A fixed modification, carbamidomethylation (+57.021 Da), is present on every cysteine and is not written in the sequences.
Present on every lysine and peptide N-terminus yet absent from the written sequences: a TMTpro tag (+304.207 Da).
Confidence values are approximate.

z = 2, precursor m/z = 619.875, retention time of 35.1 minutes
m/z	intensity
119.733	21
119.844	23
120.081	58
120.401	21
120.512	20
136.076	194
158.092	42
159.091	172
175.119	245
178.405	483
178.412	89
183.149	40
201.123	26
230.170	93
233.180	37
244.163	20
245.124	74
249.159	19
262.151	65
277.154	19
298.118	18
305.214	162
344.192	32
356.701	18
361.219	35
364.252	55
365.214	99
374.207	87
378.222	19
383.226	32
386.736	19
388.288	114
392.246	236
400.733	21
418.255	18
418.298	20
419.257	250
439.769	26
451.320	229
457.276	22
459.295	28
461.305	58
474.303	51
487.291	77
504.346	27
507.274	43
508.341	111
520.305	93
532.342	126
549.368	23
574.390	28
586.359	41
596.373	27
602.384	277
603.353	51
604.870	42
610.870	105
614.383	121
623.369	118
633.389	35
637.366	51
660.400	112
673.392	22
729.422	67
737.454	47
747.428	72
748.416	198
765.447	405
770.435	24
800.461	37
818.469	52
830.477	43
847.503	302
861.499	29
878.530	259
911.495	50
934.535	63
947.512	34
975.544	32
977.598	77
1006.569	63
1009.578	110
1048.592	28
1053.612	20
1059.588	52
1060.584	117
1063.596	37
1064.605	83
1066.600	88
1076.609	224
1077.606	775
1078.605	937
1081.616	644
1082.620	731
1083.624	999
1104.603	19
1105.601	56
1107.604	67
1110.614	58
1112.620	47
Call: SPLYLVSR
Confidence in the match: confident, 99%
Modified residues: only the fixed ones
Share of listed intensity explained: 27%
Bond coverage: 6 of 7
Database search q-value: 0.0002
From protein: Protein ELYS (AHCTF1, Q8WYP5)
Residues: 1142-1149
Protein's organism: Homo sapiens
What each peak is: 136.076 immonium Y, 158.092 y1-NH3, 175.119 y1, 245.124 y2-NH3, 262.151 y2, 305.214 intact tag, 344.192 y3-NH3, 361.219 y3, 364.252 a1, 374.207 internal PLY, 392.246 b1, 457.276 y4-NH3, 461.305 a2, 474.303 y4, 487.291 internal PLYL, 574.390 a3, 586.359 internal PLYLV, 602.384 b3, 610.870 precursor-H2O++, 637.366 y5, 673.392 internal PLYLVS, 737.454 a4, 747.428 b4-H2O, 765.447 b4, 830.477 y7-NH3, 847.503 y7, 878.530 b5, 977.598 b6

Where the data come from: The sample comes from Homo sapiens. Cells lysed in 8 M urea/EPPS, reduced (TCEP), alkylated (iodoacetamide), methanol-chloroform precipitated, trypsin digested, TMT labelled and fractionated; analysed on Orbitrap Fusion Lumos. Protease for the digest: trypsin. Acquisition: HCD on Orbitrap Fusion Lumos.